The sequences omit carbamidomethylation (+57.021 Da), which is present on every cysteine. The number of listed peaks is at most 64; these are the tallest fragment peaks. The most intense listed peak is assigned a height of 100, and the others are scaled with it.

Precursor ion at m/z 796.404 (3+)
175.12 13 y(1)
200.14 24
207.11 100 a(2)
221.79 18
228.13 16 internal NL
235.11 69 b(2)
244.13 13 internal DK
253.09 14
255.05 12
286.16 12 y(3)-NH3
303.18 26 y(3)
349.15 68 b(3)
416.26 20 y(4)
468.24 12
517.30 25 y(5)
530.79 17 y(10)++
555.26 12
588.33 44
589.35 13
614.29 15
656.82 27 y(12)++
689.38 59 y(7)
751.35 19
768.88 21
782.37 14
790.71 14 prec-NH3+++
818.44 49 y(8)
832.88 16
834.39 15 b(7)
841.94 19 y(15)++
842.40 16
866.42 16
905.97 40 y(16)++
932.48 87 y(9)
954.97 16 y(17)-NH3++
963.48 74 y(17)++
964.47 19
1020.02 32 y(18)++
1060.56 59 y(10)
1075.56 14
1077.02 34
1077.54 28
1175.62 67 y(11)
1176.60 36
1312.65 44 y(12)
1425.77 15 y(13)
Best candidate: YANLDKEQLHDKNETATIAGR
Estimated confidence: 0.99
Close rivals: none close
Mods: none | Calculated mass: 2386.1877 Da | Intensity explained: 72% | Backbone bonds with an ion: 17 of 20 | Protein: Lysine--tRNA ligase (lysS, Q04LI2) | Protein positions: 48-68 | Taxon: Streptococcus pneumoniae | Measured neutral mass: 2386.190 Da

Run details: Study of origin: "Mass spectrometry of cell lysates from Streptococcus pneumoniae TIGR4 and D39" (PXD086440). Organisms in this study: Streptococcus pneumoniae TIGR4 and Streptococcus pneumoniae D39. Sample conditions: strain: D39; genotype: wild type; material: cell lysate; extract: size-exclusion fractions 4-5, >10 kDa, SDS-PAGE band. Proteolytic enzyme: trypsin. For these measurements the instrument was Q Exactive HF.